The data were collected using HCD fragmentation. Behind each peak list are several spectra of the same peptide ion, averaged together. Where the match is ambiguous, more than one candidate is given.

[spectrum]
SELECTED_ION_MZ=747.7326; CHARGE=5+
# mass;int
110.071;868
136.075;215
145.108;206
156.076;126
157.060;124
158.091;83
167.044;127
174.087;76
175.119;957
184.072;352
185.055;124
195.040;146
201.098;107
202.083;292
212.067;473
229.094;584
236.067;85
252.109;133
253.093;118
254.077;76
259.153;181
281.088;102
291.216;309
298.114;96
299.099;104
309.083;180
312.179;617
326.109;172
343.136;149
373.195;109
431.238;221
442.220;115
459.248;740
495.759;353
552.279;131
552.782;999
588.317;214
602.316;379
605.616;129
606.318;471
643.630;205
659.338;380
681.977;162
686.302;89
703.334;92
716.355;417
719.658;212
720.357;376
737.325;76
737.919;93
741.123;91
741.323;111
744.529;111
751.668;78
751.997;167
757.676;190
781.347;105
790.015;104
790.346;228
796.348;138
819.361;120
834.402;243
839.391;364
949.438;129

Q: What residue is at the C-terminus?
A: Arginine, i.e. R.

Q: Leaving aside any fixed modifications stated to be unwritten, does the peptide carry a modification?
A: Yes. What should be reported: an iTRAQ 4-plex tag on the N-terminus and an iTRAQ 4-plex tag on K4.

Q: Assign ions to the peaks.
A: 552.78 is b7++, 175.12 is y1, 110.07 is immonium H, 459.25 is y3, 312.18 is y2, 229.09 is internal NN, 606.32 is y4, 716.36 is b10++, 659.34 is b9++, 602.32 is b8++, 720.36 is y5, 839.39 is b12++, 495.76 is b6++, 184.07 is internal NS-H2O, 202.08 is internal NS, 834.40 is y6, 431.24 is b5++, 719.66 is b16+++, 145.11 is cleaved tag, 643.63 is b14+++, 757.68 is b17+++, 259.15 is b1, 343.14 is internal NNN, 252.11 is internal HN, 605.62 is b13+++, 253.09 is internal DH, 442.22 is b3-H2O, 373.20 is b2, 201.10 is internal NN-CO, 703.33 is y5-NH3, 158.09 is y1-NH3, 174.09 is internal NS-CO

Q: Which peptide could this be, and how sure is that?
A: (+144.10)-NNSK(+144.10)EENVNNMDHNNNNNSNSNNNNFFHR
Est. probability: 99%

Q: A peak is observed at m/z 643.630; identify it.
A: The ion b14+++ accounts for m/z 643.630: the first 14 residues (NNSKEENVNNMDHN), charge 3+.

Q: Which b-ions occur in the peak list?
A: b1, b2, b5, b6, b7, b8, b9, b10, b12, b13, b14, b16 and b17.

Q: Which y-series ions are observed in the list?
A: y1, y2, y3, y4, y5 and y6.

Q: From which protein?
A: Putative E3 ubiquitin-protein ligase protein PFF1365c (PFF1365c, C6KTB7), residues 2083 to 2111.